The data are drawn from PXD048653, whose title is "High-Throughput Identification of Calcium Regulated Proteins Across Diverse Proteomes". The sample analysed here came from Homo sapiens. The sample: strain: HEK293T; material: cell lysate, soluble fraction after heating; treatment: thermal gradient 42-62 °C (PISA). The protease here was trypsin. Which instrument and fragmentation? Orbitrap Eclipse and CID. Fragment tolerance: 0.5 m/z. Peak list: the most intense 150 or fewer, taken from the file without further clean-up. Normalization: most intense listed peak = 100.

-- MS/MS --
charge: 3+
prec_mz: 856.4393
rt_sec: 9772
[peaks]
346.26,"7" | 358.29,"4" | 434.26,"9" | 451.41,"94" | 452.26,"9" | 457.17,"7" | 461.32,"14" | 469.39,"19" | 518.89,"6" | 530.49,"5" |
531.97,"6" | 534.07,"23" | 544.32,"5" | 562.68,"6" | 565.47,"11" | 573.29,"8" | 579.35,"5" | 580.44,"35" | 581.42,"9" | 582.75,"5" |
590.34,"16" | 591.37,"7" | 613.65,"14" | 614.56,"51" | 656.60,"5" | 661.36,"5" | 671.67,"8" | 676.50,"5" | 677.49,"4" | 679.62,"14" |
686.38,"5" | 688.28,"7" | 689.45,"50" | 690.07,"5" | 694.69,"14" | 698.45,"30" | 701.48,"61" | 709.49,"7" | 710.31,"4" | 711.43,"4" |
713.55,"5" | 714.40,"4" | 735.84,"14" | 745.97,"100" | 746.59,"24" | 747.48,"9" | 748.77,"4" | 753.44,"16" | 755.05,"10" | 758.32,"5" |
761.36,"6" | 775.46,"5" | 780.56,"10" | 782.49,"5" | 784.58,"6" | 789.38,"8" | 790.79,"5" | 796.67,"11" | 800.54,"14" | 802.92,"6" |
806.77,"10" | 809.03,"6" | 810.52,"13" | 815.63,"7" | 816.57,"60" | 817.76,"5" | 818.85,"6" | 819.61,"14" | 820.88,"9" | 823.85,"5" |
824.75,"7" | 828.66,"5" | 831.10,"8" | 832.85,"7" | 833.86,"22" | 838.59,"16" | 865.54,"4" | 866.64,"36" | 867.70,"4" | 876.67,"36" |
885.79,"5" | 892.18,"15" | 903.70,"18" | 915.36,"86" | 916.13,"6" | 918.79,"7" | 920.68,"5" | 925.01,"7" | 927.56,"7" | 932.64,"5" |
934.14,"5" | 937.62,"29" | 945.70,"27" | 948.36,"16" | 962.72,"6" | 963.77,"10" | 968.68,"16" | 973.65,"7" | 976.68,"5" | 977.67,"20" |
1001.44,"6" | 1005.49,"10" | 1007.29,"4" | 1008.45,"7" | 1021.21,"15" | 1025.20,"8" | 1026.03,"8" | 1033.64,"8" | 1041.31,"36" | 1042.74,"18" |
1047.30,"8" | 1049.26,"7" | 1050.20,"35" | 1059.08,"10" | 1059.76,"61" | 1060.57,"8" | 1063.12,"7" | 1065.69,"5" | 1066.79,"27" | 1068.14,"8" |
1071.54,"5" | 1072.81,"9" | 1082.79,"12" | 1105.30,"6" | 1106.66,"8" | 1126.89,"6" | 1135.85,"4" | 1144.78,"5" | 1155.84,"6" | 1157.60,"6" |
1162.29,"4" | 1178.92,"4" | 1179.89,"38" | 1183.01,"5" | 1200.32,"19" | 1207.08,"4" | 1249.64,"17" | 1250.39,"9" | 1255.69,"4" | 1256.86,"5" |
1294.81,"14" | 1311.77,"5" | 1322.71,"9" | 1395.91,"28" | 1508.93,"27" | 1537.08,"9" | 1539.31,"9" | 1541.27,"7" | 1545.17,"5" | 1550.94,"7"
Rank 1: [+304.2071]-FDDAIAELDTLNEDSYK[+304.2071] - 99%
Modifications: a TMTpro tag on the N-terminus and a TMTpro tag on K17
Monoisotopic mass: 2566.2936 Da
Share of listed intensity explained: 44%
Bond coverage: 13 of 16
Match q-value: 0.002
Neutral mass: 2566.296 Da
Order not fixed by the main ion series: F1-A4
Peak labels:
451.41 y1+
452.26 y1+ 13C
590.34 b8++
614.56 y2+
689.45 b10-H2O++
698.45 b10++
701.48 y3+
745.97 b11-H2O++
753.44 b4+
755.05 b11++
816.57 y4+
817.76 y4+ 13C
838.59 a5+
866.64 b5+
867.70 b5+ 13C
876.67 b13++
937.62 b6+
945.70 y5+
968.68 b15-H2O++
977.67 b15++
1042.74 y6-NH3+
1059.76 y6+
1060.57 y6+ 13C
1066.79 b7+
1179.89 b8+
1294.81 b9+
1395.91 b10+
1508.93 b11+